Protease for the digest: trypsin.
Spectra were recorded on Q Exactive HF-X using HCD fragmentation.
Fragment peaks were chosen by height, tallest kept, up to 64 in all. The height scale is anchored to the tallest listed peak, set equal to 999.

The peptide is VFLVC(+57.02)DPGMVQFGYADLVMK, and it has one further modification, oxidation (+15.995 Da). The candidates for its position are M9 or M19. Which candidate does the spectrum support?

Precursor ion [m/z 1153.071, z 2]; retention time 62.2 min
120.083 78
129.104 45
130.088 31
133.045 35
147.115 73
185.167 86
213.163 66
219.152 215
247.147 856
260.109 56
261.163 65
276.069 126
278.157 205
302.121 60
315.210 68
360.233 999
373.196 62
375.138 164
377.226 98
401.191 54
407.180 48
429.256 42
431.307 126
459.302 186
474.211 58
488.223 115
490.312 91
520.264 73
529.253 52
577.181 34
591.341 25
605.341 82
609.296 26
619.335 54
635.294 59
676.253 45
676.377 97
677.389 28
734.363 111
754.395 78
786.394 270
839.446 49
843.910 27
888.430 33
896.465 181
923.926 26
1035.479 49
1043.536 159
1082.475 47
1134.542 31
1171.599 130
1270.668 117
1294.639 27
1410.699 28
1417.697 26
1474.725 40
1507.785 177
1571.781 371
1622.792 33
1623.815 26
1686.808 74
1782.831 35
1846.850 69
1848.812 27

Checked against y2 at 278.157, y8 at 896.465 and y9 at 1043.536: M9 fits, no fit for M19. The modification is assigned to M9: VFLVC(+57.02)DPGM(+15.99)VQFGYADLVMK.

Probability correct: 99%
Peak labels: 360.23 b3, 247.15 b2, 1571.78 y14, 786.39 y14 2+, 219.15 a2, 278.16 y2, 459.30 b4, 896.47 y8, 1507.79 y14-CH4SO, 375.14 internal VC(+57.02)D, 1043.54 y9, 1171.60 y10, 276.07 internal C(+57.02)D, 431.31 a4, 1270.67 y11, 488.22 internal LVC(+57.02)D, 734.36 b6, 377.23 y3, 676.38 y6, 490.31 y4, 185.17 internal LV-CO, 605.34 y5, 120.08 imm F, 754.40 y14-CH4SO 2+, 1686.81 y15, 520.26 internal FLVC(+57.02), 147.12 y1, 1846.85 y16, 213.16 internal LV, 261.16 internal FL, 373.20 internal LVC(+57.02), 302.12 internal PGM(+15.99), 260.11 internal VC(+57.02), 401.19 internal PGM(+15.99)V, 619.34 b5, 529.25 internal PGM(+15.99)VQ, 839.45 y7, 1035.48 b9, 129.10 y1-H2O, 1474.73 y13, 1782.83 y16-CH4SO, 133.05 imm C(cam), 130.09 y1-NH3, 1134.54 b10, 843.91 y15 2+, 1417.70 y12, 923.93 y16 2+, 591.34 a5